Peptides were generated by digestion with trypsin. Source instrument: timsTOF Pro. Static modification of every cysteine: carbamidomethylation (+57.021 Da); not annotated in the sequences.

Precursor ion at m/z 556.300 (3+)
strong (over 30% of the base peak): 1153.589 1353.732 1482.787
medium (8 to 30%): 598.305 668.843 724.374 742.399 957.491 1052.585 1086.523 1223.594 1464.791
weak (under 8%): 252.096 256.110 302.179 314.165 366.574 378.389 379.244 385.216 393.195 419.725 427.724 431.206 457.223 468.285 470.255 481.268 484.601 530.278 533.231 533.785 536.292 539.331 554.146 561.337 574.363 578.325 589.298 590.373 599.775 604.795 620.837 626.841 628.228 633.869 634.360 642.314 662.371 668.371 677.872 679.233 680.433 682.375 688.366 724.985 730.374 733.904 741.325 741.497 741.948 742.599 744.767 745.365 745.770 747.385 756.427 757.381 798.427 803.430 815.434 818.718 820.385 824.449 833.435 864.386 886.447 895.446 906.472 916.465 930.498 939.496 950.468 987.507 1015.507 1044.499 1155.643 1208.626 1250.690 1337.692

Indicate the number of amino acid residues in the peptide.
Its length is 15 residues.

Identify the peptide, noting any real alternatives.
AIESITLDREAAHLK
Certainty: very strong, 99%

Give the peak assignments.
m/z 314.165: b3
m/z 379.244: y3-H2O
m/z 385.216: internal LDR
m/z 468.285: y4
m/z 470.255: y8++
m/z 539.331: y5
m/z 626.841: b12-H2O++
m/z 633.869: y11++
m/z 668.371: y6
m/z 798.427: y14++
m/z 939.496: y8
m/z 1052.585: y9
m/z 1353.732: y12
m/z 1464.791: y13-H2O
m/z 1482.787: y13

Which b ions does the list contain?
b3.

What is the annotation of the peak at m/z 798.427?
Ion: y14++. m/z: 798.427. Corresponds to the last 14 residues (IESITLDREAAHLK), charge 2+.